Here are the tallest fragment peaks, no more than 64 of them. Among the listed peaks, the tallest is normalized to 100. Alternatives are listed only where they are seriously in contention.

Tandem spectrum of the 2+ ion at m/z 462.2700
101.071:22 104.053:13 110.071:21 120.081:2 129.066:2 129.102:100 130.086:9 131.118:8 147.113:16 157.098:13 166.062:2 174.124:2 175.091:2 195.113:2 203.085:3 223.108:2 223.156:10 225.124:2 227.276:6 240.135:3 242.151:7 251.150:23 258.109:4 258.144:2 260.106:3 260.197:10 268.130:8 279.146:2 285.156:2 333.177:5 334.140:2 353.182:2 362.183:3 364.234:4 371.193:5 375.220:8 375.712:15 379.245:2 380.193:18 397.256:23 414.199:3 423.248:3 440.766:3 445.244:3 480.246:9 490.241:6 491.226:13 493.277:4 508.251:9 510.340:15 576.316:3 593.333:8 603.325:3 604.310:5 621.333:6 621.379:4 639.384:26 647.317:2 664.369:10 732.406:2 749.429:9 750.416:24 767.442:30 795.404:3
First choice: (carb)-IQEIHIK (strong, 85%) / other (very weak, 15%)
Modified residues: carbamylation on the N-terminus; Molecular formula: C41H70N12O12; Theoretical neutral mass: 922.5236 Da; Intensity explained: 75%; Precursor neutral mass: 922.525 Da; Order not fixed by the main ion series: none
Ion assignments: 101.071 Q immonium, 110.071 H immonium, 129.102 a1, 130.086 y1-NH3, 147.113 y1, 157.098 b1, 223.156 internal-IH-CO, 251.150 internal-IH, 258.109 internal-QE, 260.197 y2, 268.130 b2-NH3, 285.156 b2, 353.182 internal-QEI-H2O, 362.183 internal-EIH-H2O, 364.234 internal-IHI, 371.193 internal-QEI, 375.220 y6-H2O²⁺, 375.712 y6-NH3²⁺, 379.245 y3-H2O, 380.193 internal-EIH, 397.256 y3, 414.199 b3, 493.277 internal-EIHI, 508.251 internal-QEIH, 510.340 y4, 639.384 y5, 647.317 b5-NH3, 749.429 y6-H2O, 750.416 y6-NH3, 767.442 y6

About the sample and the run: Enzyme used for proteolysis: trypsin. MS/MS fragmentation: HCD.